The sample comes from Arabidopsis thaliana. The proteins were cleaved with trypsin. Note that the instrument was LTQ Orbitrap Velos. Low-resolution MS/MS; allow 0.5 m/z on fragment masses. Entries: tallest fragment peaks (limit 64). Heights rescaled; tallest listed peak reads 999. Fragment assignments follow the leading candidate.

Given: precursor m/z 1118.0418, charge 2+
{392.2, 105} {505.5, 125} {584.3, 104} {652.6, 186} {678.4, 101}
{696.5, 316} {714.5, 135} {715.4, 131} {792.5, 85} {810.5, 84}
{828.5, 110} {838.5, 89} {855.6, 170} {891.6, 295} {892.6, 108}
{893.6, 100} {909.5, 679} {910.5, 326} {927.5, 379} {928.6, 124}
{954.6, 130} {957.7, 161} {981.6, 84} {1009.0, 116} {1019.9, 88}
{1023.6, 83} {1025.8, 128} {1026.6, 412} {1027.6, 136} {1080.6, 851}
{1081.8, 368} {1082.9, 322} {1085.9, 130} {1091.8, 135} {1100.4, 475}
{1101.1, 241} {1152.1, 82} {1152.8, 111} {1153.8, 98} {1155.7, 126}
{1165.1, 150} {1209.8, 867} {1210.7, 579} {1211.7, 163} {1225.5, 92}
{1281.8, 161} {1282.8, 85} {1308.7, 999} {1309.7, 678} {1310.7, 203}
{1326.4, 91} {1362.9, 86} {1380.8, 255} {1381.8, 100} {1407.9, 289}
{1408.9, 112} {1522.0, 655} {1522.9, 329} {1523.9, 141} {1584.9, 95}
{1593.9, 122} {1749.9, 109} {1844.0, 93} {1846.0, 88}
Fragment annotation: nothing assigned
Peptide candidates: unassigned
Observed mass: 2234.069 Da